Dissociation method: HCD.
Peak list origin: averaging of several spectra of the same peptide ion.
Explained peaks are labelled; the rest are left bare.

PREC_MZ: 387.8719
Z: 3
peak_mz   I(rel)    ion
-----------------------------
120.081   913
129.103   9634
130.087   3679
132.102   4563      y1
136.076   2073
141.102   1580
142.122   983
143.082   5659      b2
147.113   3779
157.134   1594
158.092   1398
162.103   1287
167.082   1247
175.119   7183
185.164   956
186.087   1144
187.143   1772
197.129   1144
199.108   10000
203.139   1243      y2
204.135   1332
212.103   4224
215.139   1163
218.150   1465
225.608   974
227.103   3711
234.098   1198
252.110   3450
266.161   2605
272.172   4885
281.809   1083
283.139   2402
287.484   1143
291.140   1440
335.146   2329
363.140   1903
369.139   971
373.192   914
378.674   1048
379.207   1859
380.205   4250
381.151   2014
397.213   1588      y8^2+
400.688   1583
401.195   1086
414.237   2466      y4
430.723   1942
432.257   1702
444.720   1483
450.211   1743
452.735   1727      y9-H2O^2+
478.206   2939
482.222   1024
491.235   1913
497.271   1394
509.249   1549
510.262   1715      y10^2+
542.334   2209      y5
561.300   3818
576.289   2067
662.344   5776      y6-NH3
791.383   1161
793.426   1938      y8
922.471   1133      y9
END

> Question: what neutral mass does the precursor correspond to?
Taking the proton mass 1.00728 off the m/z and then multiplying by 3 gives 1160.594 Da.

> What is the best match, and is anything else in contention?
AAPEGGHKPNAL
Assignment confidence: 99%
Other candidates: none in contention

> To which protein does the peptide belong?
Multidrug resistance protein MdtF (mdtF, P37637), residues 499 to 510.

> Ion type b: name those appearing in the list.
b2.